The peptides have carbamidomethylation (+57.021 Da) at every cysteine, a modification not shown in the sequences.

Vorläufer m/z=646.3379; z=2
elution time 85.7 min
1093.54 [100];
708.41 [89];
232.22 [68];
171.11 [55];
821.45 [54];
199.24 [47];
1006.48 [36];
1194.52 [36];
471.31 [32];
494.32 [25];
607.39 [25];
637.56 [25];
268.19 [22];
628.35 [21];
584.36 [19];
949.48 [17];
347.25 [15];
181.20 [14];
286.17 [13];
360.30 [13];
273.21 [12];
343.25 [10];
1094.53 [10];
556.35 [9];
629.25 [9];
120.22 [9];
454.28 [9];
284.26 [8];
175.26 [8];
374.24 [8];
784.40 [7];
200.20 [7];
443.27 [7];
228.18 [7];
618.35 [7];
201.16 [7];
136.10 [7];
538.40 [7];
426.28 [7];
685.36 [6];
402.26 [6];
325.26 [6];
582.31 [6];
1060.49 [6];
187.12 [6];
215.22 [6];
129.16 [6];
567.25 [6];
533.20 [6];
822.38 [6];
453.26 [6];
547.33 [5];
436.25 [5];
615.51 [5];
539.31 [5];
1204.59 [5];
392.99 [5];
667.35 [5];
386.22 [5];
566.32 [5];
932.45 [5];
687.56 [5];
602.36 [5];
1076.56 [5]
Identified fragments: 175.26: y1; 232.22: y2; 347.25: y3; 494.32: y4; 607.39: y5; 708.41: y6; 821.45: y7; 949.48: y8; 1006.48: y9; 1093.54: y10; 547.33: y10²⁺; 1194.52: y11; 199.24: b2; 286.17: b3; 343.25: b4; 471.31: b5; 584.36: b6; 685.36: b7; 1060.49: b10; 215.22: y2-NH3; 932.45: y8-NH3; 1076.56: y10-NH3; 181.20: b2-H2O; 268.19: b3-H2O; 325.26: b4-H2O; 453.26: b5-H2O; 454.28: b5-NH3; 566.32: b6-H2O; 567.25: b6-NH3; 667.35: b7-H2O; 171.11: a2; 443.27: a5; 556.35: a6; 637.56: prec-H2O²⁺; 120.22: immonium F; 822.38: y7 13C; 1094.53: y10 13C
Sequences that fit:
  PTSGQITLFDGR, 99%
Chemical formula: C56H90N16O19 | Monoisotopic mass: 1290.6568 Da | Precursor mass error: +3.4 ppm | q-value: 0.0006 | Stretches of unproven order: none

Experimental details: Material from Salmonella phage SPN3US was analysed. Digestion of the proteins employed trypsin. MS used: Orbitrap Fusion Lumos. The fragment scans are low resolution (about ±0.5 m/z).